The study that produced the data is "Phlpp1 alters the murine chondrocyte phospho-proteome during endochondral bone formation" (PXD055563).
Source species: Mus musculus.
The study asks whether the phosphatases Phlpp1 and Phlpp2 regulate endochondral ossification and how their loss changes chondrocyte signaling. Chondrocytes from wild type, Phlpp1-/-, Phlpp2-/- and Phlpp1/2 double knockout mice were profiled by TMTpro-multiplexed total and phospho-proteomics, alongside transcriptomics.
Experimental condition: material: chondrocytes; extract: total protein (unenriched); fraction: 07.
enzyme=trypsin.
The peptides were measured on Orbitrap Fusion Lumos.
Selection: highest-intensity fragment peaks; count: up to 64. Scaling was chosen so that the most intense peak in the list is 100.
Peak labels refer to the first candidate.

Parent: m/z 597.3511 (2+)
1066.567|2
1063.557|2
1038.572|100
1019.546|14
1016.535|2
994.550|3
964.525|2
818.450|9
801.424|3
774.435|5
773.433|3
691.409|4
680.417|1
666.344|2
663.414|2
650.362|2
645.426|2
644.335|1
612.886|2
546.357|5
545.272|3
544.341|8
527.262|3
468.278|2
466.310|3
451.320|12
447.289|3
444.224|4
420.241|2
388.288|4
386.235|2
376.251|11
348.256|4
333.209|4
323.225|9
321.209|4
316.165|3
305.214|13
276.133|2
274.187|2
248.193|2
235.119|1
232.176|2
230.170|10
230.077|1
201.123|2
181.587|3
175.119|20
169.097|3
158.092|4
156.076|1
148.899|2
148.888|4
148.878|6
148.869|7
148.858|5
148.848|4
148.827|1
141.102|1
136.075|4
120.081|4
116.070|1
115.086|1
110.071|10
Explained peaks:
175.119: y1+ +R
274.187: y2+ +V
650.362: y5+ +FQT
818.450: y7+ +PA
376.251: b1+ +(+304.21)-A
544.341: b3+ +PA
691.409: b4+ +F
158.092: y1-NH3+
801.424: y7-NH3+
348.256: a1+
663.414: a4+
120.081: F immonium
305.214: tag ion
Match: (+304.21)-APAFQTVR, 95%
Elemental formula: C48[13C]7H89N13[15N]2O14 | Theoretical neutral mass: 1192.6889 Da | Mass error: -1.0 ppm | Share of listed intensity explained: 24% | Bonds covered: 5 of 7 | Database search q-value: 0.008 | Source protein: PHD and RING finger domain-containing protein 1 (Phrf1, A6H619) | Residues: 870-877 | Protein's organism: Mus musculus